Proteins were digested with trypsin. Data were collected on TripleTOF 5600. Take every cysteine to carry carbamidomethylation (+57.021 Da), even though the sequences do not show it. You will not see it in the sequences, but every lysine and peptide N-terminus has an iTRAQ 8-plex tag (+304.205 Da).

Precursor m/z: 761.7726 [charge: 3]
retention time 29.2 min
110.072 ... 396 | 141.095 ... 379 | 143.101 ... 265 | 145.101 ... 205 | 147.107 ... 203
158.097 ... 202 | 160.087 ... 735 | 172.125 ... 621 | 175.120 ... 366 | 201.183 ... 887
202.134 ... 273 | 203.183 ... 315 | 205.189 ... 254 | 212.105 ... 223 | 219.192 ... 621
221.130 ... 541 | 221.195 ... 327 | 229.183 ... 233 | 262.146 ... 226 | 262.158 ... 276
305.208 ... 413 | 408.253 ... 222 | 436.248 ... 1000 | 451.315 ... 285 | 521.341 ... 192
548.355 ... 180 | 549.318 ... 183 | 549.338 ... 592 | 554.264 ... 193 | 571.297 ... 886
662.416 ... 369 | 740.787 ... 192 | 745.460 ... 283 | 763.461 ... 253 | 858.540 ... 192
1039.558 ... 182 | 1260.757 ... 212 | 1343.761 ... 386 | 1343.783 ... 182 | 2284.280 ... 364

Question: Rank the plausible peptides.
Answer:
1) MLITIM(ox)GTVKPNANR, probability 0.99

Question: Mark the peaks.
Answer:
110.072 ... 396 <n/a> | 141.095 ... 379 <n/a> | 143.101 ... 265 <n/a> | 145.101 ... 205 <n/a> | 147.107 ... 203 <n/a>
158.097 ... 202 <n/a> | 160.087 ... 735 <n/a> | 172.125 ... 621 <n/a> | 175.120 ... 366 <y1> | 201.183 ... 887 <n/a>
202.134 ... 273 <n/a> | 203.183 ... 315 <n/a> | 205.189 ... 254 <n/a> | 212.105 ... 223 <n/a> | 219.192 ... 621 <n/a>
221.130 ... 541 <n/a> | 221.195 ... 327 <n/a> | 229.183 ... 233 <n/a> | 262.146 ... 226 <n/a> | 262.158 ... 276 <n/a>
305.208 ... 413 <n/a> | 408.253 ... 222 <a1> | 436.248 ... 1000 <b1> | 451.315 ... 285 <n/a> | 521.341 ... 192 <a2>
548.355 ... 180 <n/a> | 549.318 ... 183 <n/a> | 549.338 ... 592 <b2> | 554.264 ... 193 <y5-17> | 571.297 ... 886 <y5>
662.416 ... 369 <b3> | 740.787 ... 192 <n/a> | 745.460 ... 283 <b4-18> | 763.461 ... 253 <b4> | 858.540 ... 192 <b5-18>
1039.558 ... 182 <n/a> | 1260.757 ... 212 <y9> | 1343.761 ... 386 <n/a> | 1343.783 ... 182 <n/a> | 2284.280 ... 364 <n/a>

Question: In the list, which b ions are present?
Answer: b1, b2, b3 and b4.

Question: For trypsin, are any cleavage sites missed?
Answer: Zero missed sites.

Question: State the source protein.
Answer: Galectin-3 (Lgals3, P16110), residues 144 to 158.

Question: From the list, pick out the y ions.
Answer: y1, y5 and y9.